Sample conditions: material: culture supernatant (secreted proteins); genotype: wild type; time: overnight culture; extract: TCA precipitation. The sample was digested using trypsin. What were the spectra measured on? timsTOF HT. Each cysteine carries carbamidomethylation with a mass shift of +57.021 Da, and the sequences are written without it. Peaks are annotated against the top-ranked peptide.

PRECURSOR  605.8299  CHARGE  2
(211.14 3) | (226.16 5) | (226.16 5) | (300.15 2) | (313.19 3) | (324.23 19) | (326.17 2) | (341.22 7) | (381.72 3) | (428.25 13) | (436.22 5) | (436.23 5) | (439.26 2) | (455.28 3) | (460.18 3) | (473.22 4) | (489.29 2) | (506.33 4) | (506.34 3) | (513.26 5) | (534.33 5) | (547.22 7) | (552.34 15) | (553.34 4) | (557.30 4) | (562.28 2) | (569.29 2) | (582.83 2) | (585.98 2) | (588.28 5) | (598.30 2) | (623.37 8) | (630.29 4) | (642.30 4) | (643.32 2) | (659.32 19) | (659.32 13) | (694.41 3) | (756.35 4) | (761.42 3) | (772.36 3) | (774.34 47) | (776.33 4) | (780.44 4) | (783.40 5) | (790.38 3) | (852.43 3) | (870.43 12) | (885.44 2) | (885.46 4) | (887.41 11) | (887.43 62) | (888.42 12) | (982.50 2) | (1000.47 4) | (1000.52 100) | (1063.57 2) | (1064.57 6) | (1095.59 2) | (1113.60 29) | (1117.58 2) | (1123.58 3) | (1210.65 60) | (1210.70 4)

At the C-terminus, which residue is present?
Proline (P).

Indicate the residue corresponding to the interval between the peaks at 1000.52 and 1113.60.
The spacing of 113.08 matches leucine or isoleucine (L/I), whose residue mass is 113.08.

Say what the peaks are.
b2 at 211.14; y2-H2O at 226.16; b3 at 324.23; y3 at 341.22; y4 at 428.25; LLLD internal at 455.28; LDAC internal at 460.18; CSPK internal at 473.22; b5-H2O at 534.33; b5 at 552.34; y10^2+ at 557.30; y5 at 588.28; b6 at 623.37; y6-NH3 at 642.30; y6 at 659.32; y7-H2O at 756.35; y7 at 774.34; b7 at 783.40; b8-H2O at 852.43; b8 at 870.43; y8 at 887.43; y9-H2O at 982.50; y9 at 1000.52; b10 at 1095.59; y10 at 1113.60; precursor at 1210.65

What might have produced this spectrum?
PLLLDACSPKP
Confidence: very strong, 99%
Competing matches: none

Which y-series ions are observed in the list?
y3, y4, y5, y6, y7, y8, y9 and y10.